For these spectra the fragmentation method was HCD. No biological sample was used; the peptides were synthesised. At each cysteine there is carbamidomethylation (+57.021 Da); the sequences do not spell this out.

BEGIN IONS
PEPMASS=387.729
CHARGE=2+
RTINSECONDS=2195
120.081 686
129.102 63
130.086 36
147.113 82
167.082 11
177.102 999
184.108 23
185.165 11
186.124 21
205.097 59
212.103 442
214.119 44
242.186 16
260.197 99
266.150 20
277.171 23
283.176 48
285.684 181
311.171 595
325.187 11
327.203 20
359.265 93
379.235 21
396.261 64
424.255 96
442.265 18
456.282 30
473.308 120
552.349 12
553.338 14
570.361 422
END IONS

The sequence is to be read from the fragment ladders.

Taking the precursor at m/z 387.729 with its charge of 2+, we get a neutral mass of 773.443 Da.

Starting from water plus a proton (19.018), the y series reads from the C-terminus:
y1 147.113: +128.095 = K
y2 260.197: +113.084 = L/I
y3 359.265: +99.068 = V
y4 473.308: +114.043 = N
y5 570.361: +97.053 = P
From the last y ion to the intact peptide (MH+): 204.09 = a mass that would fit F + G

The steps fix <gap 204.09>PNVLK, where a mass stands for residues that they leave open. Each L may be isoleucine.

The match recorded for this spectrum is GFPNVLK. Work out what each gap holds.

204.09 Da is GF, whose residues add up to 204.090.
Total: 773.444 Da calculated, 773.443 Da from the precursor.

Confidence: 99%
Fragment matches: [(120.081, "imm(F)"), (129.102, "y1-H2O"), (130.086, "y1-NH3"), (147.113, "y1"), (177.102, "a2"), (184.108, "internal PN-CO"), (186.124, "internal NV-CO"), (205.097, "b2"), (212.103, "internal PN"), (214.119, "internal NV"), (242.186, "y2-H2O"), (260.197, "y2"), (277.171, "y5-NH3 2+"), (285.684, "y5 2+"), (311.171, "internal PNV"), (327.203, "internal NVL"), (359.265, "y3"), (424.255, "internal PNVL"), (456.282, "y4-NH3"), (473.308, "y4"), (553.338, "y5-NH3"), (570.361, "y5")]